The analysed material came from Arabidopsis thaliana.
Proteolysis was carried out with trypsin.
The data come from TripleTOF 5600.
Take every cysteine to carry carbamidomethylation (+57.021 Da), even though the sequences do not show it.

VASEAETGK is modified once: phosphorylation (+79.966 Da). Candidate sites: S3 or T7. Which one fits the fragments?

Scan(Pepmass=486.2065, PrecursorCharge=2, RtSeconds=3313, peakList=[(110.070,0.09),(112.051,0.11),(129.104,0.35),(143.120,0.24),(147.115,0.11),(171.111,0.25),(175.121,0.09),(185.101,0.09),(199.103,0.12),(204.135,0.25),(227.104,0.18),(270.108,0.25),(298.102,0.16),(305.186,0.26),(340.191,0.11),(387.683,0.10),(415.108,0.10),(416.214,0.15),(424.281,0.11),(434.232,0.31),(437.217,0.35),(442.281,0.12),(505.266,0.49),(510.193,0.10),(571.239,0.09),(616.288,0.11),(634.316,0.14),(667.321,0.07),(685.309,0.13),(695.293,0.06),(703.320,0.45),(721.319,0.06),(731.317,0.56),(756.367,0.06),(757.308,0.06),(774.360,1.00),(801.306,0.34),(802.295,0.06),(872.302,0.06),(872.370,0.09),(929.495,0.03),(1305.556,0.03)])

S3 carries the modification: VAS(ph)EAETGK. y3 at 305.186, y4 at 434.232 and y5 at 505.266 can be matched with the modification on S3, but not with it on T7.

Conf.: 99%
Labelled peaks:
147.12,y1
204.14,y2
305.19,y3
434.23,y4
505.27,y5
634.32,y6
801.31,y7
171.11,b2
129.10,y1-H2O
416.21,y4-H2O
616.29,y6-H2O
703.32,y7-H3PO4
774.36,y8-H3PO4
387.68,y8-H3PO4(2+)
143.12,a2
437.22,prec-H3PO4(2+)